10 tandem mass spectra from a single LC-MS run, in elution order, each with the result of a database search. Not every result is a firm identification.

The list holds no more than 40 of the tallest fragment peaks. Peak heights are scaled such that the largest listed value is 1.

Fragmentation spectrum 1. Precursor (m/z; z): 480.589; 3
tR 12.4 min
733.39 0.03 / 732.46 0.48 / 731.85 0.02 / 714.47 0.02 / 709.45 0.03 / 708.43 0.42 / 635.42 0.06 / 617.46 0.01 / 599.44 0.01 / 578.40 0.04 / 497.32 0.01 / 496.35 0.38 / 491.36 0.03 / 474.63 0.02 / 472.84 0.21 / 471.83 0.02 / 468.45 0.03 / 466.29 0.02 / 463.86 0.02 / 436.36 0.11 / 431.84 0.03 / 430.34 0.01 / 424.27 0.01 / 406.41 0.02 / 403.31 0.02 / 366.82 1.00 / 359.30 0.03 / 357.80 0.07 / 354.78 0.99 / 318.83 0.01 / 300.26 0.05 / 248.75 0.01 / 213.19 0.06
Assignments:
491.36,y2 +K(+229.16)D
578.40,y3 +S
635.42,y4 +G
732.46,y5 +P
366.82,y5++
472.84,y7++ +PD
359.30,b1 +(+229.16)-E
496.35,b2 +H
708.43,b4 +PD
354.78,b4++
431.84,b6++ +PG
436.36,b8+++ +SK(+229.16)
357.80,y5-H2O++
463.86,y7-H2O++
466.29,b7-H2O++
468.45,a2
497.32,b2 isotope
709.45,b4 isotope
733.39,y5 isotope
Suggested sequence: (+229.16)-EHPDPGSK(+229.16)D (0.99)
Share of listed intensity explained: 93% | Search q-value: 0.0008 | Taxon: Homo sapiens | Residues the ladder does not order: P3-D4

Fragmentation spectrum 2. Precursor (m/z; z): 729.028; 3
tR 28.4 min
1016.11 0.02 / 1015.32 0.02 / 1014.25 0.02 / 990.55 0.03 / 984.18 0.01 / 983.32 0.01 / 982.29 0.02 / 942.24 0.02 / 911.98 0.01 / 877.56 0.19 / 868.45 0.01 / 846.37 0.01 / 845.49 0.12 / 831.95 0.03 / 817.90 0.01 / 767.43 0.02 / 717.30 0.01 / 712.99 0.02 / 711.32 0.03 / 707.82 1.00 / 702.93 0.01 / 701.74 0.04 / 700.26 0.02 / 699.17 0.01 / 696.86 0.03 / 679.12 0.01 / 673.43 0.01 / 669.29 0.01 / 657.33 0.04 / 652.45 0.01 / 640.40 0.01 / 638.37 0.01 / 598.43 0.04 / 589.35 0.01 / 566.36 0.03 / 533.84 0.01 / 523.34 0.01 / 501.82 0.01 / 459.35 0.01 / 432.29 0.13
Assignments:
598.43,y7++
566.36,y12+++
877.56,y13++ +G
432.29,b2 +(+229.16)-SN(+0.98)
990.55,b8
831.95,b13++
Suggested sequence: (+229.16)-SN(+0.98)GALSTEEREEEM(+15.99)K(+229.16) (0.98)
Share of listed intensity explained: 21% | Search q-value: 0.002 | Taxon: Homo sapiens | Residues the ladder does not order: S1-N2, A4-E8, E9-E13, M14-K15

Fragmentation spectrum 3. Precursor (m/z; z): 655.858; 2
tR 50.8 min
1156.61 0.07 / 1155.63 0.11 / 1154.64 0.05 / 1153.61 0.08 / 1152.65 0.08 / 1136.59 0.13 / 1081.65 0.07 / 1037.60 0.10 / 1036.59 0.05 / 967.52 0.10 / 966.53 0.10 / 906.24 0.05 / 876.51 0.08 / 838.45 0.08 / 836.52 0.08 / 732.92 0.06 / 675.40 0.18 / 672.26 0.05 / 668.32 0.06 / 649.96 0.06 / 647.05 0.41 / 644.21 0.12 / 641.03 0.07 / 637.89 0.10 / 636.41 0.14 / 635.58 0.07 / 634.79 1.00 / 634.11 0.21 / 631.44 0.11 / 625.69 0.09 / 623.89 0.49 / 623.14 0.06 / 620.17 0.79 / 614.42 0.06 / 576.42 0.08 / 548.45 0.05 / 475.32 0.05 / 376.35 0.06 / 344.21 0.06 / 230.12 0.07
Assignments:
636.41,y5
836.52,y7 +TV
967.52,y8 +M
344.21,b1 +(+229.16)-N
475.32,b2 +M
576.42,b3 +T
675.40,b4 +V
838.45,b5 +Y
966.53,b6 +Q
1037.60,b7 +A
1136.59,b8 +V
548.45,a3
647.05,p-H2O++
Suggested sequence: (+229.16)-NMTVYQAVR (0.99)
Share of listed intensity explained: 27% | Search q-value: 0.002 | Taxon: Homo sapiens | Residues the ladder does not order: none

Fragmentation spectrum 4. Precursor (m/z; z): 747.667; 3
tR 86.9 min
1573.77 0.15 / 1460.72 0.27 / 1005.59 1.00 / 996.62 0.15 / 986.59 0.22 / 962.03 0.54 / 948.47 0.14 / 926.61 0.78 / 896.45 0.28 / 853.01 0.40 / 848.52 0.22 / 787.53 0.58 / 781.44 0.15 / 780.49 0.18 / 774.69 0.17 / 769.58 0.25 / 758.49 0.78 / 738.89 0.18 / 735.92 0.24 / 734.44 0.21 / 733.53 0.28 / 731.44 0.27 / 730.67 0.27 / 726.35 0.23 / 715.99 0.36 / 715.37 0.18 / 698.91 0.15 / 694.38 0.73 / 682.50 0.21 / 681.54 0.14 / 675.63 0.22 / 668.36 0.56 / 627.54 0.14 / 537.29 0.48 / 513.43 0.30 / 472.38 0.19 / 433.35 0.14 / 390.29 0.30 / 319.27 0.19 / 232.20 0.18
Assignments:
232.20,y2 +GR
319.27,y3 +S
390.29,y4 +A
537.29,y5 +M(+15.99)
668.36,y6 +M
781.44,y7 +L
896.45,y8 +D
627.54,b4
986.59,b7 +DDE
1460.72,b11
1573.77,b12 +L
787.53,b12++
853.01,b13++ +M
926.61,b14++ +M(+15.99)
962.03,b15++ +A
1005.59,b16++ +S
996.62,b16-H2O++
513.43,b3 or y9++
Suggested sequence: (+229.16)-GIINDDEDDEDLMM(+15.99)ASGR (0.99)
Share of listed intensity explained: 54% | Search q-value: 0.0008 | Taxon: Homo sapiens | Residues the ladder does not order: G1-N4, D5-E7, D8-E10, G17-R18

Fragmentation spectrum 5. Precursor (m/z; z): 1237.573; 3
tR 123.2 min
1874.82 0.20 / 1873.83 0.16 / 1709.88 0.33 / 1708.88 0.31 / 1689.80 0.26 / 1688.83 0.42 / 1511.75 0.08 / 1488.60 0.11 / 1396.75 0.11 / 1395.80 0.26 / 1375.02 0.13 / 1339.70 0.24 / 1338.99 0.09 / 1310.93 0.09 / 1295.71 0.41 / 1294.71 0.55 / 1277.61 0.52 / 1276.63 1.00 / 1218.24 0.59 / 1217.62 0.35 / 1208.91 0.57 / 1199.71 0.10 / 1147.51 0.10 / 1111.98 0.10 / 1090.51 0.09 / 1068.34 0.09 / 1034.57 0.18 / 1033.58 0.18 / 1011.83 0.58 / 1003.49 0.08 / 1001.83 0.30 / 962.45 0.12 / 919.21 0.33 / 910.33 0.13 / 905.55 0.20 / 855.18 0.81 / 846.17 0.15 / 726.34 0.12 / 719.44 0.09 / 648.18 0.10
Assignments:
719.44,y4
905.55,y5 +W
1034.57,y6 +E
1294.71,y8 +PY
648.18,y8++
1395.80,y9 +T
1708.88,y12 +PTD
855.18,y12++
919.21,y13++ +Q
1011.83,y15++ +GQ
1068.34,y16++ +L
1111.98,y17++ +S
1217.62,y19++ +PD
1310.93,y21++ +GE
1375.02,y23++ +AG
962.45,b7
1033.58,b8 +A
1090.51,b9 +G
1147.51,b10 +G
1276.63,b11 +E
1488.60,b13 +PD
1688.83,b15 +SL
1873.83,b17 +GQ
1001.83,b18++ +Q
1208.91,b22++
1199.71,b22-H2O++
1338.99,b24++ or y22++
1277.61,b11 isotope
1295.71,y8 isotope
1396.75,y9 isotope
1689.80,b15 isotope
1709.88,y12 isotope
1874.82,b17 isotope
Suggested sequence: (+229.16)-DGDTQTDAGGEPDSLGQQPTDTPYEWDLDK(+229.16) at M+1 (0.45) or (+229.16)-DGDTQTDAGGEPDSLGQ(+0.98)QPTDTPYEWDLDK(+229.16) (0.20) or (+229.16)-DGDTQTDAGGEPDSLGQQ(+0.98)PTDTPYEWDLDK(+229.16) (0.20) or other (0.15)
Taxon: Homo sapiens

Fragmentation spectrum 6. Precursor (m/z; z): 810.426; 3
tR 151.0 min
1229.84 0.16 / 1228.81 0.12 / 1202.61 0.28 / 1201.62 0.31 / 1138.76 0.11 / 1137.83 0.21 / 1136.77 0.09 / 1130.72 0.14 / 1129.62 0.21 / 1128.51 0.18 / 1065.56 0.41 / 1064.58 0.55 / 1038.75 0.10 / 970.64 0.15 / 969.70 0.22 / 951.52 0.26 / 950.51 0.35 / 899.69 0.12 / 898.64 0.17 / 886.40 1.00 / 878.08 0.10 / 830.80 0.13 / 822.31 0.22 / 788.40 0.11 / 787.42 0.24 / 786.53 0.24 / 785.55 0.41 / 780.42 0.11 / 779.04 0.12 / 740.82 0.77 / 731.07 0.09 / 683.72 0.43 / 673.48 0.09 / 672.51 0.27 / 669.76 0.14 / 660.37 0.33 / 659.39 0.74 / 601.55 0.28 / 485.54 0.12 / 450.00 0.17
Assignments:
659.39,y5
787.42,y6 +Q
950.51,y7 +Y
1064.58,y8 +N
1201.62,y9 +H
601.55,y9++
731.07,y11++ +C(+57.02)V
672.51,b4
785.55,b5 +L
898.64,b6 +L
450.00,b6++
969.70,b7 +A
485.54,b7++
1129.62,b8 +C(+57.02)
1228.81,b9 +V
683.72,b10++ +H
740.82,b11++ +N
822.31,b12++ +Y
886.40,b13++ +Q
1128.51,b17++
660.37,y5 isotope
673.48,b4 isotope
786.53,b5 isotope
788.40,y6 isotope
951.52,y7 isotope
970.64,b7 isotope
1065.56,y8 isotope
1130.72,b8 isotope
1202.61,y9 isotope
Suggested sequence: (+229.16)-SQ(+0.98)LLLLAC(+57.02)VHNYQPC(+57.02)VQR (0.90)
Share of listed intensity explained: 86% | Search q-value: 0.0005 | Taxon: Homo sapiens | Residues the ladder does not order: S1-L4, P14-Q17

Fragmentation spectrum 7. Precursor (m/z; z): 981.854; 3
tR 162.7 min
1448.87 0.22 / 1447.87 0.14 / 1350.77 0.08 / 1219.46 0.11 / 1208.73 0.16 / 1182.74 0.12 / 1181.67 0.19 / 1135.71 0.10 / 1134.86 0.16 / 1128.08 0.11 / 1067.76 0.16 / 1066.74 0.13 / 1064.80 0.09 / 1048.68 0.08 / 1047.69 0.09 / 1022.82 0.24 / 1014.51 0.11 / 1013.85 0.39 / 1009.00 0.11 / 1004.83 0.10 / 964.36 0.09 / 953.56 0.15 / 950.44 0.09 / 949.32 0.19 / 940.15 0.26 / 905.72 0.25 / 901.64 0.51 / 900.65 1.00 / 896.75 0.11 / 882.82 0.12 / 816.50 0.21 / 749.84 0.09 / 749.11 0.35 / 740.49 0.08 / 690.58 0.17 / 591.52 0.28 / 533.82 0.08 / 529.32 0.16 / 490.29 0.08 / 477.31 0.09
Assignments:
490.29,y2 +NK(+229.16)
690.58,y4 +SL
900.65,y6 +PL
1047.69,y7 +F
1134.86,y8 +S
1350.77,y10 +SE
1447.87,y11 +P
1064.80,y18++
529.32,b3 +(+229.16)-LAD
816.50,b6 +SSL
953.56,b7 +H
477.31,b7++
1066.74,b8 +L
533.82,b8++
1181.67,b9 +N(+0.98)
591.52,b9++
749.11,b13++
905.72,b16++ +PSE
949.32,b17++ +S
1022.82,b18++ +F
896.75,b16-H2O++
1013.85,b18-H2O++
901.64,y6 isotope
1135.71,y8 isotope
1182.74,b9 isotope
Suggested sequence: (+229.16)-LADSSLHLN(+0.98)GGSNPSESFPLSLNK(+229.16) (0.95)
Share of listed intensity explained: 74% | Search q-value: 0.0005 | Taxon: Homo sapiens | Residues the ladder does not order: L1-D3, S4-L6, G10-N13, S15-E16, P19-L20, S21-L22, N23-K24

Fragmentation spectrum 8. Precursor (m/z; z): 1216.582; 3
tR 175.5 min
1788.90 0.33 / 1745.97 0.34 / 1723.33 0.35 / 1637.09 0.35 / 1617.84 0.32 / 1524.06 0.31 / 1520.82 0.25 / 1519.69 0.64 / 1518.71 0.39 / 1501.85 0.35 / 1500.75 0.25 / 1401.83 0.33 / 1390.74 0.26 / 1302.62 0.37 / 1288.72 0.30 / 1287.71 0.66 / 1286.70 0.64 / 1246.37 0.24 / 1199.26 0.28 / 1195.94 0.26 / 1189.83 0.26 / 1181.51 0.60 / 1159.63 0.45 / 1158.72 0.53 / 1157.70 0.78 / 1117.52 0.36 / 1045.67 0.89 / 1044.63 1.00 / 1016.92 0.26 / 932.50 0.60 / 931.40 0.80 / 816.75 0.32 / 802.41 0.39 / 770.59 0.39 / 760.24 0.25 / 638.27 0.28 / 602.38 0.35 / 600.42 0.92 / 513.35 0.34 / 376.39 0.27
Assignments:
376.39,y1 +K(+229.16)
513.35,y2 +H
600.42,y3 +S
770.59,y5 +GI
1159.63,y8 +EME
638.27,y9++ +D
1518.71,y11 +ED
760.24,y11++
1016.92,y16++
1181.51,y19++ +NTN(+0.98)
1246.37,y20++ +E
1302.62,y21++ +L
1524.06,y25++
602.38,b4
802.41,b6 +AE
931.40,b7 +E
1044.63,b8 +I
1157.70,b9 +L
1286.70,b10 +E
1501.85,b12 +NT
1788.90,b15 +N(+0.98)GD
1637.09,b28++
1500.75,y11-H2O
932.50,b7 isotope
1158.72,b9 isotope
Suggested sequence: (+229.16)-TAAEAEEILENTN(+0.98)GDDLIEDDEMEGISHK(+229.16) (0.20) or (+229.16)-TAAEAEEILEN(+0.98)TNGDDLIEDDEMEGISHK(+229.16) (0.05) or other (0.75)
Same sequence; the site is what is uncertain.

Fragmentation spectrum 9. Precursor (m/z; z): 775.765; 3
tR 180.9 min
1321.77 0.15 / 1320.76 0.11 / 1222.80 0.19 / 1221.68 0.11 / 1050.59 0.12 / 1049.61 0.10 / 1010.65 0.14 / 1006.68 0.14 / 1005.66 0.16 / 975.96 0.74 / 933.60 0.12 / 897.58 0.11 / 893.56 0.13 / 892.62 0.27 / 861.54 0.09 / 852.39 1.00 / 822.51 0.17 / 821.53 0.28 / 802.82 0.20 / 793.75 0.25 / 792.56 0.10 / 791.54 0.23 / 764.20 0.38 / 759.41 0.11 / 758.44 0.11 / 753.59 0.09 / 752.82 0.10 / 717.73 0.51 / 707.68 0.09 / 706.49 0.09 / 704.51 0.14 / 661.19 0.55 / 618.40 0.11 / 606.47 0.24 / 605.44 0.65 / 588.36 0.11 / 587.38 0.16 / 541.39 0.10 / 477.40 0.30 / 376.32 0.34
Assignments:
376.32,y1 +K(+229.16)
477.40,y2 +T
605.44,y3 +Q
704.51,y4 +V
791.54,y5 +S
892.62,y6 +T
1005.66,y7 +L
752.82,y12++
706.49,b4
821.53,b5 +D
1049.61,b7 +PM
1221.68,b9 +N(+0.98)G
1320.76,b10 +V
661.19,b10++
717.73,b11++ +L
975.96,b16++
587.38,y3-H2O
606.47,y3 isotope
792.56,y5 isotope
822.51,b5 isotope
893.56,y6 isotope
Suggested sequence: (+229.16)-VTLYDPMN(+0.98)GVLTSVQTK(+229.16) (0.90)
Share of listed intensity explained: 60% | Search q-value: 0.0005 | Taxon: Homo sapiens | Residues the ladder does not order: V1-Y4, P6-M7, N8-G9

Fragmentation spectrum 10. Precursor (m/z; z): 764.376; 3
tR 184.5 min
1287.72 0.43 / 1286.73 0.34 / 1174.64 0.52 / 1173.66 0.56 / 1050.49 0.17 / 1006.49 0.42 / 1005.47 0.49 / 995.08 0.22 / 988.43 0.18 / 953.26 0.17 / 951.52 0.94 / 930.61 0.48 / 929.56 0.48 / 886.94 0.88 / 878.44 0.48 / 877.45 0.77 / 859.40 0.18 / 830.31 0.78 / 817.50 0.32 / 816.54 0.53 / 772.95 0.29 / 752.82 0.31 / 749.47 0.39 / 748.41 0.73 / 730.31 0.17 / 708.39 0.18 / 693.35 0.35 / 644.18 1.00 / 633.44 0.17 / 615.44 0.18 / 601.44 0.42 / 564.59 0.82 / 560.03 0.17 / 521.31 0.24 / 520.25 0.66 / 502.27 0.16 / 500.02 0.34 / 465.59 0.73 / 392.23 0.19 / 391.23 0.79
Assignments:
391.23,y3 +SER
520.25,y4 +E
633.44,y5 +L
748.41,y6 +D
877.45,y7 +E
1005.47,y8 +Q
560.03,y9++ +L
601.44,b3 +(+229.16)-ELE
816.54,b5 +SQ
929.56,b6 +I
1173.66,b8 +S(+27.99)E
1286.73,b9 +L
644.18,b9++
830.31,b12++ +QED
886.94,b13++ +L
502.27,y4-H2O
730.31,y6-H2O
859.40,y7-H2O
988.43,y8-NH3
615.44,y10-H2O++ or y5-H2O
392.23,y3 isotope
521.31,y4 isotope
749.47,y6 isotope
817.50,b5 isotope
878.44,y7 isotope
1174.64,b8 isotope
Suggested sequence: (+229.16)-ELESQIS(+27.99)ELQEDLESER (0.85) or other (0.15)
Share of listed intensity explained: 67% | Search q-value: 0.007 | Taxon: Homo sapiens | Residues the ladder does not order: E1-E3, S4-Q5, S7-E8, S15-R17

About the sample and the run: The sample derives from Homo sapiens. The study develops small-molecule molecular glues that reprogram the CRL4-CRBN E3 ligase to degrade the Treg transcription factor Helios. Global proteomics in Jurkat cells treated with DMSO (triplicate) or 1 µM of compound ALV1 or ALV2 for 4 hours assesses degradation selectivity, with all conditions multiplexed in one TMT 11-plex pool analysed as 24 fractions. Recorded for this sample: run type: fraction series; strain: Jurkat; material: cells; health: T-cell acute lymphoblastic leukemia cell line; time: 4 hours; tmt channels: vehicle (DMSO) x3, ALV1 1 µM, ALV2 1 µM; fraction: 23. Proteins were subjected to digestion with trypsin. Fragmentation by CID; spectra measured on Orbitrap Fusion Lumos. The fragment scans are low resolution (about ±0.5 m/z).